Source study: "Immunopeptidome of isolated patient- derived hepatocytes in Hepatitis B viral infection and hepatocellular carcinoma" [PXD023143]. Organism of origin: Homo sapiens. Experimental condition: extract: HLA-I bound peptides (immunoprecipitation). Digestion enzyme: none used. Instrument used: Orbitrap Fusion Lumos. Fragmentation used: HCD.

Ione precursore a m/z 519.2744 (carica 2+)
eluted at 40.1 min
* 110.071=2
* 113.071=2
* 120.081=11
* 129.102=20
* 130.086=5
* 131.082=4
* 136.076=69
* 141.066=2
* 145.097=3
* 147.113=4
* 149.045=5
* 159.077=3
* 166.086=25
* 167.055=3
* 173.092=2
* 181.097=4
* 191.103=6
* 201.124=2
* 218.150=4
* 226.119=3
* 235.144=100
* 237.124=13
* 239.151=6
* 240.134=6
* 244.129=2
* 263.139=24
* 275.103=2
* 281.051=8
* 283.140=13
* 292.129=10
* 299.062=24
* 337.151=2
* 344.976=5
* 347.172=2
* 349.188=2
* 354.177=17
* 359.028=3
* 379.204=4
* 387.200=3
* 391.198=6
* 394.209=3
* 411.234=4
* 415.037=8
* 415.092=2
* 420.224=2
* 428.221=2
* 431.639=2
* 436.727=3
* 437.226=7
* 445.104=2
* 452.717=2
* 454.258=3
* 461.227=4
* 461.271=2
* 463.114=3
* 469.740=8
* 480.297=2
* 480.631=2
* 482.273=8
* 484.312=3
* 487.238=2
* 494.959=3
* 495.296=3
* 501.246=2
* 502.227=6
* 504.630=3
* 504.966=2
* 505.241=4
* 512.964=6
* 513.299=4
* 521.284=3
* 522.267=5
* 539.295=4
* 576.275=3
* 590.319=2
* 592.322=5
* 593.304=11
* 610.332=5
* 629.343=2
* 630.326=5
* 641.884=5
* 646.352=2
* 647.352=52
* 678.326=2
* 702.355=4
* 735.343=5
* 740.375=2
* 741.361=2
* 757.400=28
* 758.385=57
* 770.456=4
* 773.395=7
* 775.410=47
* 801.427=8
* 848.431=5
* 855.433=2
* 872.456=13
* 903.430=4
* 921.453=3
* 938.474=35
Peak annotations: 166.09 = y1 +F, 237.12 = y2 +A, 647.35 = y6, 775.41 = y7 +Q, 938.47 = y8 +Y, 469.74 = y8^2, 263.14 = b2 +VY, 391.20 = b3 +Q, 801.43 = b7, 872.46 = b8 +A, 347.17 = y3-18, 502.23 = y5-17, 630.33 = y6-17, 758.39 = y7-17, 921.45 = y8-17, 461.23 = y8-17^2, 855.43 = b8-17, 428.22 = b8-17^2, 235.14 = a2, 283.14 = int. PGQ, 292.13 = int. YQ, 354.18 = int. PGQA, 411.23 = int. QKPG, 420.22 = int. YQK, 120.08 = imm F, 136.08 = imm Y
Leading candidate: VYQKPGQAF
Confidence in the match: very high, 99%
Modified residues: none
Elemental formula: C49H72N12O13
Monoisotopic mass: 1036.5342 Da
Matched intensity: 62%
Bond coverage: 5 of 8
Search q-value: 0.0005
From protein: Stabilin-1 (STAB1, Q9NY15)
Position in protein: 291-299
Precursor neutral mass: 1036.534 Da